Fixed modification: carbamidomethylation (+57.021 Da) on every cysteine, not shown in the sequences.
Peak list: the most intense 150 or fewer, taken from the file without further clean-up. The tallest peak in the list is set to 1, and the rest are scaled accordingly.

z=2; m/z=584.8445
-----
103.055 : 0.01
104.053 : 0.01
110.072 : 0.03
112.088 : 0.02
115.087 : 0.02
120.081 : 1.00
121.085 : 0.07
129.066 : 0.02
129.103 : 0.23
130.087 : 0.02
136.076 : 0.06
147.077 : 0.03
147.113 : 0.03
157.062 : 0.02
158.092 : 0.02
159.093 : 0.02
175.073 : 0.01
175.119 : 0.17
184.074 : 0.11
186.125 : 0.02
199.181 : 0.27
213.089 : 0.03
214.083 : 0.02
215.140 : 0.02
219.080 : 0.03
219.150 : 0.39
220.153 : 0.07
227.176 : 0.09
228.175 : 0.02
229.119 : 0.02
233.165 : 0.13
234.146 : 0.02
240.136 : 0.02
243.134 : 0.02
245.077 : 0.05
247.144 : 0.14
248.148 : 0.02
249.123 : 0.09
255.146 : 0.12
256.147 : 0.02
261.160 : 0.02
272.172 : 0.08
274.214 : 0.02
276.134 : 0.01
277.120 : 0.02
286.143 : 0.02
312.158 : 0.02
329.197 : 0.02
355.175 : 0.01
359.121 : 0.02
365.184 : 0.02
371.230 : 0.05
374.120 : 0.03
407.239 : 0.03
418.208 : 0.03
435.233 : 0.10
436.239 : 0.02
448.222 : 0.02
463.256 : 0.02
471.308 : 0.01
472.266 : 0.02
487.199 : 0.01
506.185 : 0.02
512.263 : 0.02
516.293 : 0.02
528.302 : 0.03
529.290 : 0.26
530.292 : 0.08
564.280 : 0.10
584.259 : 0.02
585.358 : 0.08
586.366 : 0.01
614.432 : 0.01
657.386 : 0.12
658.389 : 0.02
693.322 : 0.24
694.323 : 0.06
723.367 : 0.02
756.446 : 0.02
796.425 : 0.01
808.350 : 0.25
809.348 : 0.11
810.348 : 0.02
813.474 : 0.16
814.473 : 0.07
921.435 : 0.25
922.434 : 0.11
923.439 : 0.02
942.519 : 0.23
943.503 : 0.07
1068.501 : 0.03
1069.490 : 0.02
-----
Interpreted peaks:
112.088: immonium R-NH3
158.092: y1-NH3+
159.093: immonium W
175.119: y1+
199.181: a2+
227.176: b2+
286.143: int(EGV)
329.197: y5++
355.175: int(PWA)
407.239: y7++
463.256: y8-NH3++
512.263: y4-NH3+
528.302: y9++
529.290: y4+
530.292: y4+ M+1
657.386: y5+
658.389: y5+ M+1
756.446: y6+
813.474: y7+
814.473: y7+ M+1
942.519: y8+
Best match: LLEGVKPWAR
How sure: 99%
Chemical formula: C55H89N15O13; Monoisotopic mass: 1167.6764 Da; Error: -1.7 ppm; Backbone bonds with an ion: 7 of 9; From protein: Uncharacterized protein (NCU02888, Q7SHL6); Residues whose order the peaks leave open: P7-A9

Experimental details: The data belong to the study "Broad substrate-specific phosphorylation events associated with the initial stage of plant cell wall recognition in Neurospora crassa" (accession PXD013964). Taxonomy: Neurospora crassa. Proteins were subjected to digestion with trypsin. Instrument = Q Exactive.